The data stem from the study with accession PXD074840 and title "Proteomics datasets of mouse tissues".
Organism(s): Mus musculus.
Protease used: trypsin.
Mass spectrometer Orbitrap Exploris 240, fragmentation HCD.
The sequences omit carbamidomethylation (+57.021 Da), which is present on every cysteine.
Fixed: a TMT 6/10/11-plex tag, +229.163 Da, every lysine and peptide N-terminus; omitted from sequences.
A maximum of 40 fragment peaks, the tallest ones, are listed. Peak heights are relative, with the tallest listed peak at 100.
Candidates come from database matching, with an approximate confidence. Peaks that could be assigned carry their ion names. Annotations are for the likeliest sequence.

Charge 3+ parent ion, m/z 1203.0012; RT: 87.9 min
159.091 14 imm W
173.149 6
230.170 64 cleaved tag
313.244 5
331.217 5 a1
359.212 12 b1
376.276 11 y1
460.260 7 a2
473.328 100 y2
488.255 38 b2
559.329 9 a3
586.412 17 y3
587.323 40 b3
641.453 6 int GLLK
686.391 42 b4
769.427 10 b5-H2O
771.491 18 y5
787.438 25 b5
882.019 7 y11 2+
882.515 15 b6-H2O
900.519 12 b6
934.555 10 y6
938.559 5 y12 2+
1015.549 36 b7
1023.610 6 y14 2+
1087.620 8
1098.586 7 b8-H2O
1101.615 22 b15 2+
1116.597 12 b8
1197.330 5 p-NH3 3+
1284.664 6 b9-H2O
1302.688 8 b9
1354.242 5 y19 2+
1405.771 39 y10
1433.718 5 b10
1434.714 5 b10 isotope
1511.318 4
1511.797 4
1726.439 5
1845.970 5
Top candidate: EEVVTIDTWMQGLLKPTCLYGQLPK [very high, 99%]
Elemental formula: C156[13C]12H271N34[15N]3O45S2
Error: +0.2 ppm
Matched intensity: 94%
Backbone bonds with an ion: 19 of 24
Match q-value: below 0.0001